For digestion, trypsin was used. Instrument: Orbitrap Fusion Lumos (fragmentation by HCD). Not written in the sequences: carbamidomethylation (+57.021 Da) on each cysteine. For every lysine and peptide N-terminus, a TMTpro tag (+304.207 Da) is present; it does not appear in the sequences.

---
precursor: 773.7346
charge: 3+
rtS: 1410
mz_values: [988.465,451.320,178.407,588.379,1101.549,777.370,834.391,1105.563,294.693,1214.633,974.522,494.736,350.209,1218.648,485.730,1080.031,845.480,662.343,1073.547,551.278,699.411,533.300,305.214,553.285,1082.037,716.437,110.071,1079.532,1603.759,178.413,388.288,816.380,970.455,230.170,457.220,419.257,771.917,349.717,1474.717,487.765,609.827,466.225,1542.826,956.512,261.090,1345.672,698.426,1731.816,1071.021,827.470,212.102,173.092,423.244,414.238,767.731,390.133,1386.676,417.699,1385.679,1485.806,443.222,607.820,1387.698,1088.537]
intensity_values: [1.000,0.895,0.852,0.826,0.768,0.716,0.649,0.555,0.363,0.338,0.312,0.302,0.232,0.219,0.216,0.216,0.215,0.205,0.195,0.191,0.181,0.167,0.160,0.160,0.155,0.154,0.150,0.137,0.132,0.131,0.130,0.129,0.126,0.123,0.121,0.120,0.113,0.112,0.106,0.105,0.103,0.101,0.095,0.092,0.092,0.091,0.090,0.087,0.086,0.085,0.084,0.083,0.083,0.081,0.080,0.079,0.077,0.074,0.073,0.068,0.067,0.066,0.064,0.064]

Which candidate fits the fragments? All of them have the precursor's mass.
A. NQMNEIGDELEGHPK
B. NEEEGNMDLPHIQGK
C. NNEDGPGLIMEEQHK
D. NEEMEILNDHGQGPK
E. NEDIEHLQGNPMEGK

The answer is C, NNEDGPGLIMEEQHK. Tally of matched b and y ions: 2 for A, 2 for B, 27 for C, 2 for D and 2 for E.

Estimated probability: 99%
Fragment ions:
| m/z | ion |
|---|---|
| 110.071 | imm H |
| 212.102 | internal-GPG |
| 261.090 | internal-ME |
| 294.693 | y2^2+ |
| 305.214 | intact tag |
| 350.209 | y3-17^2+ |
| 390.133 | internal-MEE |
| 414.238 | y4-18^2+ |
| 419.257 | b1 |
| 423.244 | y4^2+ |
| 451.320 | y1 |
| 487.765 | y5^2+ |
| 533.300 | b2 |
| 553.285 | y6^2+ |
| 588.379 | y2 |
| 609.827 | y7^2+ |
| 662.343 | b3 |
| 698.426 | y3-18 |
| 699.411 | y3-17 |
| 716.437 | y3 |
| 767.731 | prec-18^3+ |
| 771.917 | y11^2+ |
| 777.370 | b4 |
| 816.380 | b5-18 |
| 827.470 | y4-18 |
| 834.391 | b5 |
| 845.480 | y4 |
| 956.512 | y5-18 |
| 970.455 | b7-18 |
| 974.522 | y5 |
| 988.465 | b7 |
| 1073.547 | a8 |
| 1088.537 | y6-17 |
| 1101.549 | b8 |
| 1105.563 | y6 |
| 1214.633 | b9 |
| 1218.648 | y7 |
| 1345.672 | b10 |
| 1474.717 | b11 |
| 1485.806 | y10 |
| 1542.826 | y11 |
| 1603.759 | b12 |
| 1731.816 | b13 |